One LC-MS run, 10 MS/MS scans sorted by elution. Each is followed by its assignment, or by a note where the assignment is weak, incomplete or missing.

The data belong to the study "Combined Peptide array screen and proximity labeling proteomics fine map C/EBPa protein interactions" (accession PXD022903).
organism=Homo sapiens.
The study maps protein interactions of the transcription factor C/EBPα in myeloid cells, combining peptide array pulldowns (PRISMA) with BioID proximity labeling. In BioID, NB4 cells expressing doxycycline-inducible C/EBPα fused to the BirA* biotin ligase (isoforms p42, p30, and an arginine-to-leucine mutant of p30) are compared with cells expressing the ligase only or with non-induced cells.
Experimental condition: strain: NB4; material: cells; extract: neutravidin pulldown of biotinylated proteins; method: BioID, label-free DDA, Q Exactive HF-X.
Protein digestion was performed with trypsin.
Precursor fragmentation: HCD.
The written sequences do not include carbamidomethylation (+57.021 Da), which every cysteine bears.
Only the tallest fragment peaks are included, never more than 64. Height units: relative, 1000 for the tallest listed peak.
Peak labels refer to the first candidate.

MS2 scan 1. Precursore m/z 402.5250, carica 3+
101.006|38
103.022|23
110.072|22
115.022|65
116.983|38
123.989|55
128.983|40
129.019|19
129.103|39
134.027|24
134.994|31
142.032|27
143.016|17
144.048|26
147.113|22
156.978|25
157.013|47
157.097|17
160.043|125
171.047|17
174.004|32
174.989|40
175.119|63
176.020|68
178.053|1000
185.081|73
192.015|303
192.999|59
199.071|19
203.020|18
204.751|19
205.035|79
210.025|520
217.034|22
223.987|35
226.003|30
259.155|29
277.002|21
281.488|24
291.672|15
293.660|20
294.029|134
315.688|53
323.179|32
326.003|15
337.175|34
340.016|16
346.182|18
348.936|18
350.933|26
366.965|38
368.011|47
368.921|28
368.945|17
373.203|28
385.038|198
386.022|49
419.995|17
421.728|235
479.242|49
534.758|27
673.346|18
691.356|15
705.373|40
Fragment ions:
421.728	y7^2
175.119	y1
315.688	y5^2
479.242	y8^2
373.203	y6^2
281.488	y7^3
Leading candidate: M[+15.9949]TDPDEVARR [very likely]

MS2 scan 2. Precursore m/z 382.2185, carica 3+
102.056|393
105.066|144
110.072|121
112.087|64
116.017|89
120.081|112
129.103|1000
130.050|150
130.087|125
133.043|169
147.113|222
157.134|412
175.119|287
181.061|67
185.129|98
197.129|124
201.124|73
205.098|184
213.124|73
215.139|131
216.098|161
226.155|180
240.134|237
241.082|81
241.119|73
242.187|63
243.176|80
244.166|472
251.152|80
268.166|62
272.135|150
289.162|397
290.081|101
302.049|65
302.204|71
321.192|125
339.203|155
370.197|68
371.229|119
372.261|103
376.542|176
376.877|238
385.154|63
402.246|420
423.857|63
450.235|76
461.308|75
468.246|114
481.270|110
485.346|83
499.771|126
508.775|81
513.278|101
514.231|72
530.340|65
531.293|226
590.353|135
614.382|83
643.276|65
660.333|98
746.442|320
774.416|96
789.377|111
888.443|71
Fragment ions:
129.103	y1-H2O
244.166	y2
102.056	immonium E
376.877	prec-NH3^3 13C
240.134	b2-H2O
147.113	y1
226.155	y2-H2O
376.542	prec-NH3^3
133.043	immonium C(cam)
499.771	b8^2
130.087	y1-NH3
371.229	b3
372.261	y3
774.416	y6
485.346	y4
614.382	y5
508.775	y8^2
243.176	y4^2
241.119	b2-NH3
514.231	b4-NH3
643.276	b5-NH3
Leading candidate: KELCELKPK [near certain]
Likely co-fragmented peptide: QKVEEELNR (3+), giving y1 175.119, y2 289.162, y3 402.246, y4 531.293, y5 660.333, y6 789.377, y7 888.443

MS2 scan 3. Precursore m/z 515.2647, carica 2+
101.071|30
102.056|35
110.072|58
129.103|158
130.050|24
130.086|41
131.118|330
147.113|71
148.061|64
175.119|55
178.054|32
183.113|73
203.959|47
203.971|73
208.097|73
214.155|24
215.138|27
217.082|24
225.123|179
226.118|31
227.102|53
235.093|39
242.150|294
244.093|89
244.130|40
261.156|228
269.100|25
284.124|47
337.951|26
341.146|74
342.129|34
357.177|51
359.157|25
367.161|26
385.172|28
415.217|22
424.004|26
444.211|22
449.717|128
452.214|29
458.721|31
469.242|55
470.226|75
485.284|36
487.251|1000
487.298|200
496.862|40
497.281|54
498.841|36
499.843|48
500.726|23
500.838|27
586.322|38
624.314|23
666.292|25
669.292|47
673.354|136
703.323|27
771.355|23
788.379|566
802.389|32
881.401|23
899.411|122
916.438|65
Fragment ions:
487.251	y4
788.379	y7
242.150	b2
261.156	y2
225.123	b2-NH3
129.103	y1-H2O
673.354	y6
449.717	y8-H2O^2
899.411	y8-NH3
244.093	internal QD
470.226	y4-NH3
341.146	internal PEN
147.113	y1
916.438	y8
469.242	y4-H2O
227.102	internal PE
357.177	b3
130.086	y1-NH3
244.130	y4^2
586.322	y5
102.056	immonium E
458.721	y8^2
101.071	immonium Q
214.155	a2
771.355	y7-NH3
444.211	b4
Leading candidate: LQDSVPENK [near certain]

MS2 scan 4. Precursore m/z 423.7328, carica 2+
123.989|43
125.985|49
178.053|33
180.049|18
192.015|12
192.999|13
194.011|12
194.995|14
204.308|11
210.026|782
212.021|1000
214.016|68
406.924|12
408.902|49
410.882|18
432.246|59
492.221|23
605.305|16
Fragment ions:
432.246	y4
Leading candidate: ETALPSTK [toss-up]

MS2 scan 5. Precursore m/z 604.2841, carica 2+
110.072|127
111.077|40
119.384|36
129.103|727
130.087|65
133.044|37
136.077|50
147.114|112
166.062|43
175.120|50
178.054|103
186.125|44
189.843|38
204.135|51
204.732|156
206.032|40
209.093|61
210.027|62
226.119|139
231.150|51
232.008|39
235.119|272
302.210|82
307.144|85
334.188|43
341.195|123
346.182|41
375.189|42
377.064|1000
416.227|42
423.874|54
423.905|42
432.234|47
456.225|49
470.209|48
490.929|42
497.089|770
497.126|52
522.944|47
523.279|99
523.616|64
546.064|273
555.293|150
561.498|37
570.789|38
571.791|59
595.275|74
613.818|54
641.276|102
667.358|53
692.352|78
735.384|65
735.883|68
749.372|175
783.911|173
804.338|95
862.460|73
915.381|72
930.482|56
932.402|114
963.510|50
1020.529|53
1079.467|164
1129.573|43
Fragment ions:
129.103	y1-H2O
1079.467	y8
932.402	y7
147.114	y1
641.276	y5
804.338	y6
307.144	y2
595.275	prec-H2O^2
130.087	y1-NH3
136.077	immonium Y
470.209	y3
133.044	immonium C(cam)
Leading candidate: KFQYGNYCK [very likely]

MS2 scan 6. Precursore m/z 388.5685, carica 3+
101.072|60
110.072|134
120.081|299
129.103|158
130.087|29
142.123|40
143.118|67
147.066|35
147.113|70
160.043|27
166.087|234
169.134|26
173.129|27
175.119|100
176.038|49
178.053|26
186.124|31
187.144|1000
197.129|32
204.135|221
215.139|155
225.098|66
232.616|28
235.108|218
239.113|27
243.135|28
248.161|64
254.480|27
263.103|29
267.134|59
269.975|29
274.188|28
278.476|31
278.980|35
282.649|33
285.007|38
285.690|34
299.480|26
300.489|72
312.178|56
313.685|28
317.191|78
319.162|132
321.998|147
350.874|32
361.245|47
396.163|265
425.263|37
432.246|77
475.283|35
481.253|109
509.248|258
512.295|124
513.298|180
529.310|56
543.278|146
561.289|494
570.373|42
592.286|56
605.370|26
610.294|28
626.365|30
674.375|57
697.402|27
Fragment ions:
187.144	a2
215.139	b2
110.072	immonium H
175.119	y1
317.191	y8^3
570.373	y5
475.283	y8^2
285.690	y5^2
197.129	b2-H2O
350.874	y9^3
Leading candidate: LTHELPGIKR [very likely]

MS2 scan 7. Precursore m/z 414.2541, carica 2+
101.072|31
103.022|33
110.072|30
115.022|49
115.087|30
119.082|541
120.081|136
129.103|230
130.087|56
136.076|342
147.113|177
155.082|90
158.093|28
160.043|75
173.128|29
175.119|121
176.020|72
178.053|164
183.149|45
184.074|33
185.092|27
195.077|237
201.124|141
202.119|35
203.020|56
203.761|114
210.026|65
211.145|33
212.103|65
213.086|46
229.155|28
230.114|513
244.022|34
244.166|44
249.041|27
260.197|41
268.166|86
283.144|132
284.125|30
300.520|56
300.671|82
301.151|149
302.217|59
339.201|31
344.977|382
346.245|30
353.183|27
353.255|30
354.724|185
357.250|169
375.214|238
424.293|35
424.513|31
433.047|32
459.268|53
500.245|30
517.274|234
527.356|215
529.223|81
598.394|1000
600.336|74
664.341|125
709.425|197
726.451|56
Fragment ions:
598.394	y6
230.114	b2
129.103	y1-H2O
527.356	y5
709.425	y7-NH3
147.113	y1
357.250	y3
301.151	b3
283.144	b3-H2O
268.166	internal LGP
212.103	b2-H2O
130.087	y1-NH3
726.451	y7
213.086	b2-NH3
260.197	y2
202.119	a2
101.072	immonium Q
339.201	internal ALGP
284.125	b3-NH3
Leading candidate: TQALGPLK [near certain]

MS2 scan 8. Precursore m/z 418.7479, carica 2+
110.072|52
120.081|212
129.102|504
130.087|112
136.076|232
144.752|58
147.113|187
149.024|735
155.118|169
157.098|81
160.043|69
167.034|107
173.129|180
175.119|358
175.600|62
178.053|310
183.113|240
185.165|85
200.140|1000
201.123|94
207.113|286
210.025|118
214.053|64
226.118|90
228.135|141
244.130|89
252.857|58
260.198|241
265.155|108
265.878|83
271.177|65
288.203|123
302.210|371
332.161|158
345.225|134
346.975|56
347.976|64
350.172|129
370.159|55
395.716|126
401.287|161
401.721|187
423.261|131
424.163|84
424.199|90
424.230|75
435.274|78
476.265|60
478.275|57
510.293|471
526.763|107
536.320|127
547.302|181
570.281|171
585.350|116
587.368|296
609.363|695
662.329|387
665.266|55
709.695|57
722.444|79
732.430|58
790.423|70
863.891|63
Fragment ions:
200.140	a2
609.363	y5
129.102	y1-H2O
510.293	y4
260.198	y2
136.076	immonium Y
147.113	y1
332.161	internal VSY-H2O
228.135	b2
423.261	y3
350.172	internal VSY
130.087	y1-NH3
722.444	y6
Leading candidate: NLVSYLK [near certain]

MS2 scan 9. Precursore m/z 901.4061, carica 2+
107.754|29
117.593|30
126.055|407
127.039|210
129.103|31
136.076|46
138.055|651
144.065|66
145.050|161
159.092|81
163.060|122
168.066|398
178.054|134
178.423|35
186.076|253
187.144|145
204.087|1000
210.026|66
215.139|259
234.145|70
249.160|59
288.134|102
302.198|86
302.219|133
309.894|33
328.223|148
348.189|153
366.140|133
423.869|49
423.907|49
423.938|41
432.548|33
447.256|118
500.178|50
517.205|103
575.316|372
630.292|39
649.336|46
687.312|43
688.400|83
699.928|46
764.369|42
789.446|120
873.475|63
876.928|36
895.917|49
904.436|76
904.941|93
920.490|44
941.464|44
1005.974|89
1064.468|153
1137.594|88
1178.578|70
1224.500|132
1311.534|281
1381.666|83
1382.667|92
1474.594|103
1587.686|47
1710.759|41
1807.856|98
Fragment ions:
1311.534	y11
215.139	b2
1064.468	y9
328.223	b3
187.144	a2
1224.500	y10
1474.594	y12
1587.686	y13
649.336	y5
136.076	immonium Y
764.369	y6
Leading candidate: TILYSCGQDDMEITR [near certain]

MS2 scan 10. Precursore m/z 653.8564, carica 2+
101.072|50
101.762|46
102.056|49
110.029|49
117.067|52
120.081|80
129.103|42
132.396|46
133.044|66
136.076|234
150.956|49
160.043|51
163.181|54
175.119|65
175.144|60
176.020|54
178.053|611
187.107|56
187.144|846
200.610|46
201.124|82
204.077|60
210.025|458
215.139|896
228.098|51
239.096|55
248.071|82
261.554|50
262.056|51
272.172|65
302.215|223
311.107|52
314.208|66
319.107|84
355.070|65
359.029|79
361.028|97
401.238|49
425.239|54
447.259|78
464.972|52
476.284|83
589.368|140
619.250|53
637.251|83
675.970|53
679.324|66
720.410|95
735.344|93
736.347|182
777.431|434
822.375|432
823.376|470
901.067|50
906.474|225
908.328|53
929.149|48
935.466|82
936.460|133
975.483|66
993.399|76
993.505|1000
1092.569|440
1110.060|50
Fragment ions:
993.505	y9
215.139	b2
187.144	a2
1092.569	y10
777.431	y7
906.474	y8
589.368	y5
720.410	y6
476.284	y4
201.124	internal SL
314.208	b3
175.119	y1
187.107	internal VS
102.056	immonium E
401.238	b4
Leading candidate: TLVSEGMLTSLR [near certain]